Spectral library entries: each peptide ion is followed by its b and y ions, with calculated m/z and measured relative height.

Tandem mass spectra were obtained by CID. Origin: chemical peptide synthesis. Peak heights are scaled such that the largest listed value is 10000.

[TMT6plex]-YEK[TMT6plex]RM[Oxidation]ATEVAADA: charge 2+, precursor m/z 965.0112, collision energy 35
> mz: 522.276; abundance: 667; annotation: b2
> mz: 742.403; abundance: 2000; annotation: b8^2+
> mz: 791.937; abundance: 1333; annotation: b9^2+
> mz: 827.455; abundance: 2000; annotation: b10^2+
> mz: 862.974; abundance: 2000; annotation: b11^2+
> mz: 920.487; abundance: 10000; annotation: b12^2+

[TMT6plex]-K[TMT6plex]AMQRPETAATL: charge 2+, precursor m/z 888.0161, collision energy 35
> mz: 559.287; abundance: 700; annotation: y10^2+
> mz: 585.863; abundance: 1400; annotation: b6^2+
> mz: 587.428; abundance: 3000; annotation: b1
> mz: 594.806; abundance: 300; annotation: y11^2+
> mz: 650.384; abundance: 7100; annotation: b7^2+
> mz: 658.465; abundance: 2000; annotation: b2
> mz: 700.908; abundance: 2500; annotation: b8^2+
> mz: 702.367; abundance: 2300; annotation: y7
> mz: 736.426; abundance: 5400; annotation: b9^2+
> mz: 771.945; abundance: 10000; annotation: b10^2+
> mz: 789.506; abundance: 1300; annotation: b3
> mz: 822.469; abundance: 9800; annotation: b11^2+
> mz: 858.468; abundance: 3601; annotation: y8
> mz: 917.564; abundance: 1500; annotation: b4
> mz: 986.527; abundance: 800; annotation: y9
> mz: 1073.665; abundance: 2100; annotation: b5
> mz: 1117.567; abundance: 1899; annotation: y10
> mz: 1170.718; abundance: 300; annotation: b6
> mz: 1188.604; abundance: 4299; annotation: y11
> mz: 1299.761; abundance: 300; annotation: b7
> mz: 1400.808; abundance: 100; annotation: b8
> mz: 1542.883; abundance: 200; annotation: b10

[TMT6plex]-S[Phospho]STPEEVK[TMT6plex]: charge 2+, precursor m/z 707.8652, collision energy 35
> mz: 376.276; abundance: 3201; annotation: y1
> mz: 397.169; abundance: 1600; annotation: b1
> mz: 415.745; abundance: 900; annotation: y5^2+
> mz: 466.269; abundance: 200; annotation: y6^2+
> mz: 475.344; abundance: 2700; annotation: y2
> mz: 484.201; abundance: 200; annotation: b2
> mz: 585.248; abundance: 1000; annotation: b3
> mz: 604.387; abundance: 2500; annotation: y3
> mz: 682.301; abundance: 500; annotation: b4
> mz: 733.429; abundance: 400; annotation: y4
> mz: 811.344; abundance: 1000; annotation: b5
> mz: 830.482; abundance: 10000; annotation: y5
> mz: 931.530; abundance: 1500; annotation: y6
> mz: 940.386; abundance: 1600; annotation: b6
> mz: 1018.562; abundance: 2900; annotation: y7
> mz: 1039.455; abundance: 1500; annotation: b7

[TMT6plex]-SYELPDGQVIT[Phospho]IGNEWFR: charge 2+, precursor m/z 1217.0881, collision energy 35
> mz: 480.266; abundance: 600; annotation: b2
> mz: 508.267; abundance: 700; annotation: y3
> mz: 608.282; abundance: 300; annotation: y9^2+
> mz: 609.308; abundance: 3899; annotation: b3
> mz: 637.309; abundance: 400; annotation: y4
> mz: 721.845; abundance: 200; annotation: y11^2+
> mz: 722.392; abundance: 4500; annotation: b4
> mz: 751.352; abundance: 400; annotation: y5
> mz: 807.869; abundance: 300; annotation: y13^2+
> mz: 808.374; abundance: 5801; annotation: y6
> mz: 819.445; abundance: 300; annotation: b5
> mz: 856.396; abundance: 200; annotation: y14^2+
> mz: 912.938; abundance: 200; annotation: y15^2+
> mz: 921.458; abundance: 3701; annotation: y7
> mz: 934.472; abundance: 10000; annotation: b6
> mz: 977.459; abundance: 200; annotation: y16^2+
> mz: 991.493; abundance: 600; annotation: b7
> mz: 1058.991; abundance: 200; annotation: y17^2+
> mz: 1102.472; abundance: 800; annotation: y8
> mz: 1119.552; abundance: 2100; annotation: b8
> mz: 1218.620; abundance: 800; annotation: b9
> mz: 1314.624; abundance: 300; annotation: y10
> mz: 1331.704; abundance: 2200; annotation: b10
> mz: 1499.704; abundance: 2900; annotation: y12
> mz: 1614.731; abundance: 1899; annotation: y13
> mz: 1625.802; abundance: 200; annotation: b12
> mz: 1711.784; abundance: 1100; annotation: y14
> mz: 1824.868; abundance: 200; annotation: y15
> mz: 1925.910; abundance: 100; annotation: b15

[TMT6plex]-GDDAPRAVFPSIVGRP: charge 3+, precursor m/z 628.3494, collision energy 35
> mz: 402.219; abundance: 1100; annotation: b2
> mz: 421.222; abundance: 400; annotation: b6^2+
> mz: 517.246; abundance: 4099; annotation: b3
> mz: 579.809; abundance: 400; annotation: b9^2+
> mz: 588.283; abundance: 500; annotation: b4
> mz: 599.856; abundance: 300; annotation: y11^2+
> mz: 648.383; abundance: 300; annotation: y12^2+
> mz: 671.851; abundance: 400; annotation: b11^2+
> mz: 683.901; abundance: 10000; annotation: y13^2+
> mz: 685.335; abundance: 1899; annotation: b5
> mz: 725.430; abundance: 800; annotation: y7
> mz: 728.393; abundance: 800; annotation: b12^2+
> mz: 741.415; abundance: 2400; annotation: y14^2+
> mz: 777.927; abundance: 300; annotation: b13^2+
> mz: 798.928; abundance: 100; annotation: y15^2+
> mz: 806.438; abundance: 400; annotation: b14^2+
> mz: 872.499; abundance: 300; annotation: y8
> mz: 971.567; abundance: 100; annotation: y9
> mz: 1042.604; abundance: 300; annotation: y10

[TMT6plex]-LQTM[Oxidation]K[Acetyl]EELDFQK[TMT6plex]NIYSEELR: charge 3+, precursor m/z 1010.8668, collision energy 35
> mz: 288.203; abundance: 390; annotation: y2
> mz: 343.254; abundance: 909; annotation: b1
> mz: 417.246; abundance: 520; annotation: y3
> mz: 471.313; abundance: 909; annotation: b2
> mz: 546.288; abundance: 390; annotation: y4
> mz: 572.361; abundance: 779; annotation: b3
> mz: 574.297; abundance: 260; annotation: b7^2+
> mz: 630.839; abundance: 130; annotation: b8^2+
> mz: 633.320; abundance: 779; annotation: y5
> mz: 688.352; abundance: 130; annotation: b9^2+
> mz: 690.888; abundance: 520; annotation: y9^2+
> mz: 719.396; abundance: 390; annotation: b4
> mz: 754.917; abundance: 649; annotation: y10^2+
> mz: 761.887; abundance: 260; annotation: b10^2+
> mz: 796.384; abundance: 1298; annotation: y6
> mz: 825.916; abundance: 779; annotation: b11^2+
> mz: 828.451; abundance: 10000; annotation: y11^2+
> mz: 885.965; abundance: 779; annotation: y12^2+
> mz: 889.501; abundance: 649; annotation: b5
> mz: 909.468; abundance: 779; annotation: y7
> mz: 942.507; abundance: 2597; annotation: y13^2+
> mz: 1018.544; abundance: 520; annotation: b6
> mz: 1023.511; abundance: 1169; annotation: y8
> mz: 1061.566; abundance: 779; annotation: b13^2+
> mz: 1071.549; abundance: 390; annotation: y15^2+
> mz: 1118.108; abundance: 520; annotation: b14^2+
> mz: 1147.587; abundance: 909; annotation: b7
> mz: 1156.602; abundance: 1428; annotation: y16^2+
> mz: 1199.640; abundance: 1039; annotation: b15^2+
> mz: 1230.120; abundance: 260; annotation: y17^2+
> mz: 1243.156; abundance: 260; annotation: b16^2+
> mz: 1260.671; abundance: 390; annotation: b8
> mz: 1280.644; abundance: 779; annotation: y18^2+
> mz: 1307.677; abundance: 1039; annotation: b17^2+
> mz: 1344.673; abundance: 909; annotation: y19^2+
> mz: 1372.199; abundance: 3117; annotation: b18^2+
> mz: 1375.698; abundance: 2597; annotation: b9
> mz: 1380.768; abundance: 520; annotation: y9
> mz: 1428.741; abundance: 1039; annotation: b19^2+
> mz: 1508.827; abundance: 260; annotation: y10
> mz: 1655.895; abundance: 390; annotation: y11
> mz: 1770.922; abundance: 130; annotation: y12

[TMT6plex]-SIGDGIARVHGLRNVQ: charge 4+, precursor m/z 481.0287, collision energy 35
> mz: 147.076; abundance: 300; annotation: y1
> mz: 308.179; abundance: 200; annotation: y8^3+
> mz: 317.202; abundance: 200; annotation: b1
> mz: 343.701; abundance: 200; annotation: y6^2+
> mz: 383.892; abundance: 200; annotation: y10^3+
> mz: 430.286; abundance: 1500; annotation: b2
> mz: 431.581; abundance: 1100; annotation: b11^3+
> mz: 440.593; abundance: 100; annotation: y12^3+
> mz: 461.764; abundance: 100; annotation: y8^2+
> mz: 487.308; abundance: 1300; annotation: b3
> mz: 500.293; abundance: 300; annotation: b8^2+
> mz: 516.289; abundance: 700; annotation: y4
> mz: 521.309; abundance: 200; annotation: b13^3+
> mz: 535.638; abundance: 200; annotation: y15^3+
> mz: 539.815; abundance: 900; annotation: y9^2+
> mz: 549.827; abundance: 900; annotation: b9^2+
> mz: 575.334; abundance: 5601; annotation: y10^2+
> mz: 592.346; abundance: 10000; annotation: b15^3+
> mz: 602.335; abundance: 3999; annotation: b4
> mz: 618.357; abundance: 1400; annotation: b10^2+
> mz: 629.373; abundance: 500; annotation: y5
> mz: 631.876; abundance: 1600; annotation: y11^2+
> mz: 646.867; abundance: 200; annotation: b11^2+
> mz: 659.356; abundance: 3401; annotation: b5
> mz: 660.386; abundance: 3701; annotation: y12^2+
> mz: 686.394; abundance: 1899; annotation: y6
> mz: 717.900; abundance: 500; annotation: y13^2+
> mz: 746.411; abundance: 200; annotation: y14^2+
> mz: 772.440; abundance: 100; annotation: b6

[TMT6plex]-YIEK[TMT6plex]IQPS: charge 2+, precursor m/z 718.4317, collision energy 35
> mz: 393.234; abundance: 400; annotation: b1
> mz: 496.813; abundance: 1100; annotation: b4^2+
> mz: 506.318; abundance: 300; annotation: b2
> mz: 553.355; abundance: 1700; annotation: b5^2+
> mz: 617.384; abundance: 10000; annotation: b6^2+
> mz: 635.360; abundance: 500; annotation: b3
> mz: 665.910; abundance: 300; annotation: b7^2+
> mz: 801.503; abundance: 400; annotation: y5
> mz: 930.546; abundance: 300; annotation: y6
> mz: 992.618; abundance: 300; annotation: b4
> mz: 1043.630; abundance: 400; annotation: y7
> mz: 1105.702; abundance: 500; annotation: b5
> mz: 1233.761; abundance: 400; annotation: b6

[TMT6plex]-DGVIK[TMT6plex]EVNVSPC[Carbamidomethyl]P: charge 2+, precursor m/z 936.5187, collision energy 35
> mz: 345.197; abundance: 2400; annotation: b1
> mz: 373.154; abundance: 1300; annotation: y3
> mz: 460.186; abundance: 900; annotation: y4
> mz: 501.287; abundance: 300; annotation: b3
> mz: 550.839; abundance: 500; annotation: b6^2+
> mz: 559.254; abundance: 200; annotation: y5
> mz: 600.374; abundance: 800; annotation: b7^2+
> mz: 614.371; abundance: 300; annotation: b4
> mz: 657.395; abundance: 4299; annotation: b8^2+
> mz: 673.297; abundance: 200; annotation: y6
> mz: 686.379; abundance: 100; annotation: y10^2+
> mz: 706.929; abundance: 3999; annotation: b9^2+
> mz: 750.445; abundance: 5498; annotation: b10^2+
> mz: 764.424; abundance: 700; annotation: y12^2+
> mz: 772.366; abundance: 300; annotation: y7
> mz: 798.972; abundance: 1400; annotation: b11^2+
> mz: 878.987; abundance: 10000; annotation: b12^2+
> mz: 901.408; abundance: 400; annotation: y8
> mz: 971.629; abundance: 700; annotation: b5
> mz: 1100.672; abundance: 800; annotation: b6
> mz: 1199.740; abundance: 1300; annotation: b7
> mz: 1258.666; abundance: 400; annotation: y9
> mz: 1313.783; abundance: 700; annotation: b8
> mz: 1371.750; abundance: 300; annotation: y10
> mz: 1412.851; abundance: 2700; annotation: b9
> mz: 1470.819; abundance: 100; annotation: y11
> mz: 1499.883; abundance: 3201; annotation: b10
> mz: 1527.840; abundance: 2700; annotation: y12

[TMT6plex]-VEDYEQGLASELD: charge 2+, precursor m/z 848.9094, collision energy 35
> mz: 329.239; abundance: 370; annotation: b1
> mz: 376.171; abundance: 2222; annotation: y3
> mz: 458.281; abundance: 1851; annotation: b2
> mz: 463.203; abundance: 3703; annotation: y4
> mz: 534.241; abundance: 4444; annotation: y5
> mz: 573.308; abundance: 1851; annotation: b3
> mz: 647.325; abundance: 2222; annotation: y6
> mz: 704.346; abundance: 3703; annotation: y7
> mz: 736.371; abundance: 8888; annotation: b4
> mz: 832.405; abundance: 10000; annotation: y8
> mz: 865.414; abundance: 3334; annotation: b5
> mz: 961.447; abundance: 1851; annotation: y9
> mz: 993.473; abundance: 3334; annotation: b6
> mz: 1050.494; abundance: 2593; annotation: b7
> mz: 1124.511; abundance: 741; annotation: y10
> mz: 1163.578; abundance: 8888; annotation: b8
> mz: 1234.615; abundance: 9629; annotation: b9
> mz: 1321.647; abundance: 2222; annotation: b10
> mz: 1450.690; abundance: 1851; annotation: b11

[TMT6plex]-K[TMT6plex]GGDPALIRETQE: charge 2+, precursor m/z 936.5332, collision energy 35
> mz: 587.428; abundance: 500; annotation: b1
> mz: 644.450; abundance: 100; annotation: b2
> mz: 662.310; abundance: 200; annotation: y5
> mz: 683.932; abundance: 100; annotation: b9^2+
> mz: 701.471; abundance: 100; annotation: b3
> mz: 748.453; abundance: 200; annotation: b10^2+
> mz: 775.394; abundance: 100; annotation: y6
> mz: 798.977; abundance: 200; annotation: b11^2+
> mz: 816.498; abundance: 9399; annotation: b4
> mz: 863.007; abundance: 900; annotation: b12^2+
> mz: 913.551; abundance: 100; annotation: b5
> mz: 1056.568; abundance: 10000; annotation: y9
> mz: 1097.672; abundance: 100; annotation: b7
> mz: 1210.756; abundance: 100; annotation: b8
> mz: 1285.638; abundance: 300; annotation: y12

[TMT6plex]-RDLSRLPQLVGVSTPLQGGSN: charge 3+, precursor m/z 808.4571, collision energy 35
> mz: 334.136; abundance: 200; annotation: y4
> mz: 429.261; abundance: 100; annotation: b5^2+
> mz: 462.194; abundance: 300; annotation: y5
> mz: 485.803; abundance: 200; annotation: b6^2+
> mz: 501.298; abundance: 200; annotation: b2
> mz: 598.359; abundance: 300; annotation: b8^2+
> mz: 654.901; abundance: 2600; annotation: b9^2+
> mz: 672.331; abundance: 2000; annotation: y7
> mz: 704.435; abundance: 2900; annotation: b10^2+
> mz: 732.946; abundance: 900; annotation: b11^2+
> mz: 773.379; abundance: 300; annotation: y8
> mz: 782.480; abundance: 3701; annotation: b12^2+
> mz: 825.996; abundance: 700; annotation: b13^2+
> mz: 860.411; abundance: 400; annotation: y9
> mz: 861.979; abundance: 600; annotation: y17^2+
> mz: 876.520; abundance: 4600; annotation: b14^2+
> mz: 925.047; abundance: 200; annotation: b15^2+
> mz: 959.479; abundance: 300; annotation: y10
> mz: 981.589; abundance: 8599; annotation: b16^2+
> mz: 1016.501; abundance: 400; annotation: y11
> mz: 1045.618; abundance: 10000; annotation: b17^2+
> mz: 1074.129; abundance: 2200; annotation: b18^2+
> mz: 1102.639; abundance: 2200; annotation: b19^2+
> mz: 1115.569; abundance: 100; annotation: y12
> mz: 1146.155; abundance: 800; annotation: b20^2+